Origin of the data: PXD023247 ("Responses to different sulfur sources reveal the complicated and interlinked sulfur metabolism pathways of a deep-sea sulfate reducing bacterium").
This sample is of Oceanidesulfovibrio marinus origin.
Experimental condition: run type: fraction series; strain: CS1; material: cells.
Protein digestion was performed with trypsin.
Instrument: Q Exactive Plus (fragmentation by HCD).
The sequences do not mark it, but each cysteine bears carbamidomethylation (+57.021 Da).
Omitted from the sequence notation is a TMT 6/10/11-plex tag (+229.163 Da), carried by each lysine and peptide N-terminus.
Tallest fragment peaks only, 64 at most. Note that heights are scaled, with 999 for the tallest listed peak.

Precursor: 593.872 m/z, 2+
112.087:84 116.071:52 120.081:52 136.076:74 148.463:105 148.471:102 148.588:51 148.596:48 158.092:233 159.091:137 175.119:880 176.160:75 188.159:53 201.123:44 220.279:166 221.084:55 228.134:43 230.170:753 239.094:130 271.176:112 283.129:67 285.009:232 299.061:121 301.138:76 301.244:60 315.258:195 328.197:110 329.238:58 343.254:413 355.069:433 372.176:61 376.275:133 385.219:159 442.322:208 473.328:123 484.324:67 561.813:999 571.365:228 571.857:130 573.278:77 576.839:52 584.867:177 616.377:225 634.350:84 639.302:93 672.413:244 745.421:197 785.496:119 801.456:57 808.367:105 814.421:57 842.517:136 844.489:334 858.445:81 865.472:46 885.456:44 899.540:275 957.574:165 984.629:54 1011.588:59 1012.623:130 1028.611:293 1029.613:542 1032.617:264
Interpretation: LVETLGGLR (confidence 0.99)
Formula: C50[13C]4H96N13[15N]O15; Calculated mass: 1185.7284 Da; Bond coverage: 8 of 8; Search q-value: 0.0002; Stretches of unproven order: none
Labelled peaks:
112.087 84 R-NH3 immonium
116.071 52 ?
120.081 52 ?
136.076 74 ?
148.463 105 ?
148.471 102 ?
148.588 51 ?
148.596 48 ?
158.092 233 y1-NH3
159.091 137 ?
175.119 880 y1
176.160 75 ?
188.159 53 ?
201.123 44 ?
220.279 166 ?
221.084 55 ?
228.134 43 internal-LGG
230.170 753 cleaved tag
239.094 130 ?
271.176 112 y2-NH3
283.129 67 ?
285.009 232 ?
299.061 121 ?
301.138 76 ?
301.244 60 ?
315.258 195 a1
328.197 110 y3-NH3
329.238 58 ?
343.254 413 b1
355.069 433 ?
372.176 61 ?
376.275 133 ?
385.219 159 y4-NH3
442.322 208 b2
473.328 123 ?
484.324 67 ?
561.813 999 ?
571.365 228 b3
571.857 130 ?
573.278 77 ?
576.839 52 ?
584.867 177 prec-H2O²⁺
616.377 225 y6
634.350 84 ?
639.302 93 ?
672.413 244 b4
745.421 197 y7
785.496 119 b5
801.456 57 ?
808.367 105 ?
814.421 57 ?
842.517 136 b6
844.489 334 y8
858.445 81 ?
865.472 46 ?
885.456 44 ?
899.540 275 b7
957.574 165 ?
984.629 54 a8
1011.588 59 ?
1012.623 130 b8
1028.611 293 ?
1029.613 542 ?
1032.617 264 ?